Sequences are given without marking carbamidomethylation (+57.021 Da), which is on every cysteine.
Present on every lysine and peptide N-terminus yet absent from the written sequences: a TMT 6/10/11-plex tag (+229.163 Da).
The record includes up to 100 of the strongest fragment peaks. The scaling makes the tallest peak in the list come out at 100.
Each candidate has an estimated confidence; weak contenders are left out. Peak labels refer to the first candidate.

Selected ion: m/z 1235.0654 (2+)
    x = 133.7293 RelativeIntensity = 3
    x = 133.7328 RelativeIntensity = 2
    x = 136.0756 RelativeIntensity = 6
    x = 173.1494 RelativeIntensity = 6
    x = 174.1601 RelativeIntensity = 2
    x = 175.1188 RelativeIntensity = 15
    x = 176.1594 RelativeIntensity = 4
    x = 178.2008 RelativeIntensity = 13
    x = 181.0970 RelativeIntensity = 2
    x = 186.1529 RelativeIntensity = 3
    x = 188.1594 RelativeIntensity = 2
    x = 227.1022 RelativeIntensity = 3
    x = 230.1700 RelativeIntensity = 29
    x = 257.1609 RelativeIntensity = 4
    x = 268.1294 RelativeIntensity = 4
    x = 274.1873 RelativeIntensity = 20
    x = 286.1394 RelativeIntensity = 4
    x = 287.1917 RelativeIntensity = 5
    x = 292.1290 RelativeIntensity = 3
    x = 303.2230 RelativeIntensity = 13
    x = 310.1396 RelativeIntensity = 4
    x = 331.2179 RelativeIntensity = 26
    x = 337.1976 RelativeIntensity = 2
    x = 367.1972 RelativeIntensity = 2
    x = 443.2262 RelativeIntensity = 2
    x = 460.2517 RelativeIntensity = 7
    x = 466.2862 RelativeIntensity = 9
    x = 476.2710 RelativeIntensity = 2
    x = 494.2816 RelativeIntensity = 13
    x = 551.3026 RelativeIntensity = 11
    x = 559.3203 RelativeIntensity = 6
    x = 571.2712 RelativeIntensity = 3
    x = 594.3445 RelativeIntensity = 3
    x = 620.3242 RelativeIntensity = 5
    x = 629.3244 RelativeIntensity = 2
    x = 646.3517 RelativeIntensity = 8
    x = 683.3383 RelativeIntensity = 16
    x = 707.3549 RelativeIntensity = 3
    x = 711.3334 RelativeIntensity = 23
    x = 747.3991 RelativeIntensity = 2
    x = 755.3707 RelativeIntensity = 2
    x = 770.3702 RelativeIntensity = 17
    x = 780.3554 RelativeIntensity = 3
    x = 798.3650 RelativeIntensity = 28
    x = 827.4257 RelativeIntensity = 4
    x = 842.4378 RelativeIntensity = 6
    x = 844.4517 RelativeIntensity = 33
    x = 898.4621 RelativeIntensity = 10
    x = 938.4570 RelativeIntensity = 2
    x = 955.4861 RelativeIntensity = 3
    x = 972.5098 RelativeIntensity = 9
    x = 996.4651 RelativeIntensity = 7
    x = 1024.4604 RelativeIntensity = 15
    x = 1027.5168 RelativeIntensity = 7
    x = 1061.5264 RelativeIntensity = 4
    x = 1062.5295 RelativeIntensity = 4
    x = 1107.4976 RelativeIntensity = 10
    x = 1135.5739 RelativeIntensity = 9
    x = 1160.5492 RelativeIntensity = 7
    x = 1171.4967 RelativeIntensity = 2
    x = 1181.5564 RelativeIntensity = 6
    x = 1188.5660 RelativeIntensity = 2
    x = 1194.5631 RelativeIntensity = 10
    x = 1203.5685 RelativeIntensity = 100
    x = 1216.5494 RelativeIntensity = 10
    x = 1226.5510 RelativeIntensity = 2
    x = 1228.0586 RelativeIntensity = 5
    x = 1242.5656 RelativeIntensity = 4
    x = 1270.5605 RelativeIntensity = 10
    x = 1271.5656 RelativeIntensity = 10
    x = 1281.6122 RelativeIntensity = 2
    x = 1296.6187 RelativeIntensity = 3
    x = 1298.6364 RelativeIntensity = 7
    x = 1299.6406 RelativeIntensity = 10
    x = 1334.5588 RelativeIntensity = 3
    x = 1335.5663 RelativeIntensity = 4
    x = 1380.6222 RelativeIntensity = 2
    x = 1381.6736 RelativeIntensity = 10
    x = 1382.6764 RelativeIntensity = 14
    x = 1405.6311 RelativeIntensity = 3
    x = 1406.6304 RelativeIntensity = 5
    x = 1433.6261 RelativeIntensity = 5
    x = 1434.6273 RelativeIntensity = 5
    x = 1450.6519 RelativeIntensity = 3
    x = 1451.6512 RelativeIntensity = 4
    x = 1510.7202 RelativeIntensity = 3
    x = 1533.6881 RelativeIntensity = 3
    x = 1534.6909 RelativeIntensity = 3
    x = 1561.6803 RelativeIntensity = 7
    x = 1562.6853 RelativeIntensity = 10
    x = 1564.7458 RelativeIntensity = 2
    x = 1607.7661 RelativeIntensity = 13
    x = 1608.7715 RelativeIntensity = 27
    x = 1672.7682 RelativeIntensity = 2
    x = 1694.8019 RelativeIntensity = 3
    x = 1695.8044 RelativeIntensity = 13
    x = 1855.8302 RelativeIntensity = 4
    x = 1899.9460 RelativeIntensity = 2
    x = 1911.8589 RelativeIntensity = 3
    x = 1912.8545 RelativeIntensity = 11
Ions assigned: 175.1188 [y1 +R], 274.1873 [y2 +V], 460.2517 [y4 +GE], 559.3203 [y5 +V], 646.3517 [y6 +S], 747.3991 [y7 +T], 844.4517 [y8 +P], 972.5098 [y9 +Q], 1135.5739 [y10 +Y], 1298.6364 [y11 +Y], 331.2179 [b1 +T], 494.2816 [b2 +Y], 551.3026 [b3 +G], 711.3334 [b4 +C], 798.3650 [b5 +S], 1024.4604 [b7 +PE], 1171.4967 [b8 +M(+15.99)], 1334.5588 [b9 +Y], 257.1609 [y2-NH3], 443.2262 [y4-NH3], 629.3244 [y6-NH3], 827.4257 [y8-NH3], 955.4861 [y9-NH3], 1281.6122 [y11-NH3], 1381.6736 [y12-CH4SO], 1510.7202 [y13-CH4SO], 1607.7661 [y14-CH4SO], 1694.8019 [y15-CH4SO], 1911.8589 [y17-CH4SO], 476.2710 [b2-H2O], 780.3554 [b5-H2O], 1107.4976 [b8-CH4SO], 1270.5605 [b9-CH4SO], 1433.6261 [b10-CH4SO], 1561.6803 [b11-CH4SO], 303.2230 [a1], 466.2862 [a2], 683.3383 [a4], 770.3702 [a5], 996.4651 [a7], 1226.5510 [parent-NH3 2+], 268.1294 [PTS-H2O internal], 286.1394 [PTS internal], 571.2712 [PTSVGE internal], 136.0756 [imm Y], 230.1700 [cleaved tag], 1271.5656 [b9-CH4SO iso1], 1299.6406 [y11 iso1], 1335.5663 [b9 iso1], 1382.6764 [y12-CH4SO iso1], 1434.6273 [b10-CH4SO iso1], 1562.6853 [b11-CH4SO iso1]
Candidate: TYGCSPEM(+15.99)YYQPTSVGEVR
P(correct): 99%
Runners-up: none
Chemical formula: C104[13C]4H162N25[15N]O36S2
Precursor mass error: -1.2 ppm
Matched intensity: 60%
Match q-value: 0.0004
Taxon: Mus musculus

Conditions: Taxonomy: Mus musculus. Recorded for this sample: run type: fraction series; material: liver; genotype: Hlcs floxed; time: 24 h fasted; tmt mix: eGFP-injected control and iCre-injected Hlcs liver knockout; fraction: 19. The proteins were cleaved with trypsin. Precursors were fragmented using HCD; instrument: Orbitrap Fusion Lumos.